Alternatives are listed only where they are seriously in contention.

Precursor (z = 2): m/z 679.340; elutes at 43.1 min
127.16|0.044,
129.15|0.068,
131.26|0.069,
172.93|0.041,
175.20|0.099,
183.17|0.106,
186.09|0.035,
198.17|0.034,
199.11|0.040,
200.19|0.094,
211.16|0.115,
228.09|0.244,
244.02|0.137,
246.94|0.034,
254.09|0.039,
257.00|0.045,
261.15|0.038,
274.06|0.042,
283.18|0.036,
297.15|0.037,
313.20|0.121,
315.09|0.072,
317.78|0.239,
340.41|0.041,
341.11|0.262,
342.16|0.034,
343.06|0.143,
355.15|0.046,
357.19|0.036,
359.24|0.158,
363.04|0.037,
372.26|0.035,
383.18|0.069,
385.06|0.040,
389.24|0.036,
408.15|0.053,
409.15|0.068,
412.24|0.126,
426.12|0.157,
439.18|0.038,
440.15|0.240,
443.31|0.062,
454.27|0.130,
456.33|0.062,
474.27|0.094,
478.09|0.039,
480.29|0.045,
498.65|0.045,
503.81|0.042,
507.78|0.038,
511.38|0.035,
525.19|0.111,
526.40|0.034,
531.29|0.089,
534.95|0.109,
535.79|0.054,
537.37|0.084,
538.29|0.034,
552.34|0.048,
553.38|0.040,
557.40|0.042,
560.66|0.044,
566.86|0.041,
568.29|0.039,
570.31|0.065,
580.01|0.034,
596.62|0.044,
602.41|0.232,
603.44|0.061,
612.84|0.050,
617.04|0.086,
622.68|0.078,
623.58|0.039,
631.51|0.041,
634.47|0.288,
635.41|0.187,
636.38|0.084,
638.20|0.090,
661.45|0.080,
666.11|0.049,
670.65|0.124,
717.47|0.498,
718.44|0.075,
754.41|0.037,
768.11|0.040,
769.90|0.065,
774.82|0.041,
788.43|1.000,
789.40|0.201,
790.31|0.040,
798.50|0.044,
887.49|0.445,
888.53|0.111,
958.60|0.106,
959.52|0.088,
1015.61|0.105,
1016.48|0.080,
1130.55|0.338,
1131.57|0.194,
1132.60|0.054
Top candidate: LNN(+0.98)GAVADAGDIAR
Confidence in the match: confident, 98%
Elemental formula: C55H92N18O22 | Theoretical neutral mass: 1356.6634 Da | Backbone bonds with an ion: 11 of 13 | Taxon: Methylorubrum extorquens | Stretches of unproven order: L1-N2, I12-A13
Matched peaks: y1 at 175.20, y3 at 359.24, y4 at 474.27, y5 at 531.29, y6 at 602.41, y7 at 717.47, y8 at 788.43, y9 at 887.49, y10 at 958.60, y11 at 1015.61, y12 at 1130.55, b2 at 228.09, b3 at 343.06, b6 at 570.31, y4-18 at 456.33, b2-17 at 211.16, b4-17 at 383.18, b5-17 at 454.27, b6-18 at 552.34, a2 at 200.19, a3 at 315.09, a4 at 372.26, a5 at 443.31, prec-18(2+) at 670.65, y6 13C at 603.44, y7 13C at 718.44, y8 13C at 789.40, y9 13C at 888.53, y11 13C at 1016.48, y12 13C at 1131.57

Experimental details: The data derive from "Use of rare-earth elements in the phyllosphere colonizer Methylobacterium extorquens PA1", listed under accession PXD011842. Organism(s): Methylorubrum extorquens PA1. Sample details: strain: PA1; material: bacterial cells. Protease for the digest: trypsin. Spectra were acquired by HCD fragmentation; the instrument was Orbitrap Fusion. Fragment masses are of low resolution, good to about 0.5 m/z.